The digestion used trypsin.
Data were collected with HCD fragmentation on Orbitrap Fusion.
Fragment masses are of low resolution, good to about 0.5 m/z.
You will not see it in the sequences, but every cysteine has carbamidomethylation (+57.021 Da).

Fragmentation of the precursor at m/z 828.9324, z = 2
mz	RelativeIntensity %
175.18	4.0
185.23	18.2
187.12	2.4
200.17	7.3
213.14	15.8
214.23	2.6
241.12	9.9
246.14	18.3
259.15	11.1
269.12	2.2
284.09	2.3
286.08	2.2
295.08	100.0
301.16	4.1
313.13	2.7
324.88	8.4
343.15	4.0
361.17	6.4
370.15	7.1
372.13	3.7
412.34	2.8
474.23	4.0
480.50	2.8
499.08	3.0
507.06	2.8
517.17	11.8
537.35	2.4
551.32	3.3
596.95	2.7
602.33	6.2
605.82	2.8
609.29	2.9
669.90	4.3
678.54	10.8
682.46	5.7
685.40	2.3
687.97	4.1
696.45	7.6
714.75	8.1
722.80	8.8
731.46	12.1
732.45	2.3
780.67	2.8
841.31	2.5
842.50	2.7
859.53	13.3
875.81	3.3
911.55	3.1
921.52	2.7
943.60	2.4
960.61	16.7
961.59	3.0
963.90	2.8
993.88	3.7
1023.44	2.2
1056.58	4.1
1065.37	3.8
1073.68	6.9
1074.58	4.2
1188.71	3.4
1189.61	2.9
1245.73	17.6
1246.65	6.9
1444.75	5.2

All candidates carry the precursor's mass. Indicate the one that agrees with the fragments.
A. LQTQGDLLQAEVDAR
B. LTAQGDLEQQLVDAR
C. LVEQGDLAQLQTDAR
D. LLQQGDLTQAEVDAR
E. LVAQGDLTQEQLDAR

E, LVAQGDLTQEQLDAR. Tally of matched b and y ions: 4 for A, 4 for B, 6 for C, 3 for D and 18 for E.

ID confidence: 0.99
Interpreted peaks:
175.18 → y1
246.14 → y2
361.17 → y3
474.23 → y4
602.33 → y5
731.46 → y6
859.53 → y7
960.61 → y8
1073.68 → y9
537.35 → y9++
1188.71 → y10
1245.73 → y11
1444.75 → y13
722.80 → y13++
213.14 → b2
284.09 → b3
412.34 → b4
343.15 → y3-H2O
842.50 → y7-NH3
943.60 → y8-NH3
1056.58 → y9-NH3
678.54 → y12-H2O++
185.23 → a2
732.45 → y6 isotope
961.59 → y8 isotope
1074.58 → y9 isotope
1189.61 → y10 isotope
1246.65 → y11 isotope